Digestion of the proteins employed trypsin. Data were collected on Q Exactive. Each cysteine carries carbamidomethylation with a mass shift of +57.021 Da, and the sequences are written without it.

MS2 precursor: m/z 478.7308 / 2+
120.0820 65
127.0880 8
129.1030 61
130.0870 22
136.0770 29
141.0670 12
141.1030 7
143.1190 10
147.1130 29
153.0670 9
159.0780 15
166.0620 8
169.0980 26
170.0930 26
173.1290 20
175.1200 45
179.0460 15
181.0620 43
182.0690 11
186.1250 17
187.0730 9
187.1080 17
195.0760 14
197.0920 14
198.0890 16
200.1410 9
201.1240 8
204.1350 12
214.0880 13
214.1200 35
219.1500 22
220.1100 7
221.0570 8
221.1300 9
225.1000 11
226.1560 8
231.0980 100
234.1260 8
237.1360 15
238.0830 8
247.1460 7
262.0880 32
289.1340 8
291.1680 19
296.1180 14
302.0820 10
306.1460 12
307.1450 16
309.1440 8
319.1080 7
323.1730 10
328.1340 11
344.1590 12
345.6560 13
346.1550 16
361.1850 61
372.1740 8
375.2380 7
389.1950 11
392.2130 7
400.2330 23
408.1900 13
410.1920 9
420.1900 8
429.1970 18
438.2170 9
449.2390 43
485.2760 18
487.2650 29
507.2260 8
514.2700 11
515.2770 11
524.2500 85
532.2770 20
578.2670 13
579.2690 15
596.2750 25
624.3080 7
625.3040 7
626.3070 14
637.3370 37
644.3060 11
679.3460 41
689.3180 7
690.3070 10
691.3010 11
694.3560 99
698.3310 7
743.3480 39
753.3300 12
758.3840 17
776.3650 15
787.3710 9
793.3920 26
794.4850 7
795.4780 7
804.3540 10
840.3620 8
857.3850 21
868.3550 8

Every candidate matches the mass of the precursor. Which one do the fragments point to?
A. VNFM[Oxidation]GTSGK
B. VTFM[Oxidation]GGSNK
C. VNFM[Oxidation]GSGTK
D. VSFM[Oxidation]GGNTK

VNFM[Oxidation]GTSGK, choice A.

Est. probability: 99%
Peak labels:
120.08 imm F
129.10 y1-H2O
130.09 y1-NH3
147.11 y1
186.13 a2
187.11 y2-NH3
197.09 b2-NH3
204.14 y2
214.12 b2
291.17 y3
344.16 b3-NH3
361.19 b3
372.17 y7²⁺
392.21 y4
420.19 y8-H2O²⁺
429.20 y8²⁺
449.24 y5
532.28 y6-CH4SO
578.27 y6-H2O
596.28 y6
679.35 y7-CH4SO
743.35 y7
753.33 b7
793.39 y8-CH4SO
840.36 y8-NH3
857.39 y8